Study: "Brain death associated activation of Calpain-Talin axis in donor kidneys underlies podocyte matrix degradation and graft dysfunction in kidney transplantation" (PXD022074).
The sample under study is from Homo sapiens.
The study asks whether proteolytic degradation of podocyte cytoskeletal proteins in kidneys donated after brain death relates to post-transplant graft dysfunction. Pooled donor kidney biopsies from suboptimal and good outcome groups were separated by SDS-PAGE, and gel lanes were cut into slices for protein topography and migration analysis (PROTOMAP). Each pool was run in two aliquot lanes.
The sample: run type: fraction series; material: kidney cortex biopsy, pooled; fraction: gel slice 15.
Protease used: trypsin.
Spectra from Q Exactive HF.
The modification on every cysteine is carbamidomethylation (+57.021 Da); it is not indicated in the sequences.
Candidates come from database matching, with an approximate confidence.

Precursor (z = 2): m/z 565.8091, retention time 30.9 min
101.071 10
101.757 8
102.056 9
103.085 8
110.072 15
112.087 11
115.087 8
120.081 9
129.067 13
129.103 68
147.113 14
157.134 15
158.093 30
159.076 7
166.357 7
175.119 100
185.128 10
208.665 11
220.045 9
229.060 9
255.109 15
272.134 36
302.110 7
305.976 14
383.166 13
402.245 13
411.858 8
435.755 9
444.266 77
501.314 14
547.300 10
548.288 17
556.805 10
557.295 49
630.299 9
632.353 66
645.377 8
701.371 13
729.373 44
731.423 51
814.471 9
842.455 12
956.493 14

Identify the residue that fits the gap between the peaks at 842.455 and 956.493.
The observed gap, 114.038, agrees with the residue mass of asparagine (N), 114.043.

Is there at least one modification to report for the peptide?
No, there is none to report.

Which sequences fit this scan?
AGDRVMVLNR [99%]

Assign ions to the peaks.
101.071 a2, 112.087 immonium R-NH3, 129.067 b2, 158.093 y1-NH3, 175.119 y1, 272.134 y2-NH3, 383.166 b4-NH3, 402.245 y3, 435.755 y7-NH3^2, 444.266 y7^2, 501.314 y4, 556.805 precursor-H2O^2, 557.295 precursor-NH3^2, 630.299 b6, 632.353 y5, 701.371 a7, 729.373 b7, 731.423 y6, 842.455 b8, 956.493 b9

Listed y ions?
y1, y3, y4, y5, y6 and y7.